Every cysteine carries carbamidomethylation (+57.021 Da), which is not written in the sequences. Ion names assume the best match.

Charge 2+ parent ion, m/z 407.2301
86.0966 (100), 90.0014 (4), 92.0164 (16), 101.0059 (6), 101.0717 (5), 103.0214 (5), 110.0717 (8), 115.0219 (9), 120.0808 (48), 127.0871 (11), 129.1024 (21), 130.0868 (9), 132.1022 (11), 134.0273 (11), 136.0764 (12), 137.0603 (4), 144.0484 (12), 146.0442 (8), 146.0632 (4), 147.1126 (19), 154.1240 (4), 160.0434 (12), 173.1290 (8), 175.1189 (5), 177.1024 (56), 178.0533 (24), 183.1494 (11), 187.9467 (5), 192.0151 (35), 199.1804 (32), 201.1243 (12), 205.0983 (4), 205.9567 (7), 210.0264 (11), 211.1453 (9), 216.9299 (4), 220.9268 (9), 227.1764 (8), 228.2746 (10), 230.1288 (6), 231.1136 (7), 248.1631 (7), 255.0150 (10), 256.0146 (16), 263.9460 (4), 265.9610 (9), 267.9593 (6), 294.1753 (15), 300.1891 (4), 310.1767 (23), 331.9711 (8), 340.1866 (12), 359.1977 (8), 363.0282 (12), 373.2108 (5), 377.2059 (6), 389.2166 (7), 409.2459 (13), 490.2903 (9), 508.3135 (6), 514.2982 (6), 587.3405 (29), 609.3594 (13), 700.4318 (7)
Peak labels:
mz,ion
120.08,immonium F
129.10,y1-H2O+
130.09,y1-NH3+
136.08,immonium Y
147.11,y1+
177.10,a2+
205.10,b2+
310.18,y2+
409.25,y3+
508.31,y4+
609.36,y5+
Peptide candidates:
  GFTVVYK (confidence 98%)
Chemical formula: C40H60N8O10
Theoretical neutral mass: 812.4432 Da
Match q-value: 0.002
Protein match: Carboxylic ester hydrolase (DBV15_00977, A0A4S2JE34)
Residues: 586-592
Neutral mass: 812.446 Da
Stretches of unproven order: G1-F2

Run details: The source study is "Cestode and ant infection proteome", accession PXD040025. Organism(s): Temnothorax nylanderi. Digested with trypsin. Instrument used: Q Exactive HF. Fragmentation used: HCD.